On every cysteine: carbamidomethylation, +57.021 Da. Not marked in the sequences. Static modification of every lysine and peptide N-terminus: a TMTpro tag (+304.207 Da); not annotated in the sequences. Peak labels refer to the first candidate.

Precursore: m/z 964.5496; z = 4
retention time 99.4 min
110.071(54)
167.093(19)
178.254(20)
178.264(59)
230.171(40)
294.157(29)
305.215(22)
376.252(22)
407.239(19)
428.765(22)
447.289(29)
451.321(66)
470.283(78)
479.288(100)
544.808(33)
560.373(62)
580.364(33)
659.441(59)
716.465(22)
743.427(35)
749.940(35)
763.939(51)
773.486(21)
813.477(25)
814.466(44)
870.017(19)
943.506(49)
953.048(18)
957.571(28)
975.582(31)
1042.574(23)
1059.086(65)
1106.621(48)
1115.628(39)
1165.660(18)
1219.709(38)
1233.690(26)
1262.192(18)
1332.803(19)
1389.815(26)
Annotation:
451.321 y(1)
1059.086 y(13) 2+
560.373 b(3)
659.441 b(4)
110.071 imm. H
763.939 b(13) 2+
943.506 y(5)
1106.621 b(9)
814.466 y(4)
1115.628 y(14) 2+
1219.709 b(10)
743.427 y(3)
580.364 y(2)
975.582 b(8)
294.157 int(GHV)
447.289 b(2)
957.571 b(8)-H2O
1233.690 y(16) 2+
1389.815 b(12)
813.477 b(14) 2+
1042.574 y(6)
305.215 tag ion
716.465 b(5)
376.252 b(1)
773.486 b(6)
870.017 b(15) 2+
407.239 int(IGHV)
1262.192 y(17) 2+
953.048 y(11) 2+
Ranked matches:
1. AALVGGTTMIIGHVLPDKETSLVEAYEK (0.99)
Mods: only the fixed ones
Formula: C155[13C]21H291N35[15N]6O51S
Monoisotopic mass: 3854.1685 Da
Mass error: +0.2 ppm
Bonds covered: 21 of 27
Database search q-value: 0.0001
Protein match: Dihydropyrimidinase-related protein 5 (Dpysl5, Q9EQF6)
Residues: 88-115
Observed mass: 3854.169 Da
Residues whose order the peaks leave open: P16-D17, K18-L22

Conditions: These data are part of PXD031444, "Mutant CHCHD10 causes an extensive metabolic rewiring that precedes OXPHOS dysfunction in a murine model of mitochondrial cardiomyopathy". Sample source (organism): Mus musculus. Recorded for this sample: material: heart. Digestion: trypsin. Peptides were fragmented with HCD and the spectra were recorded on Orbitrap Fusion Lumos.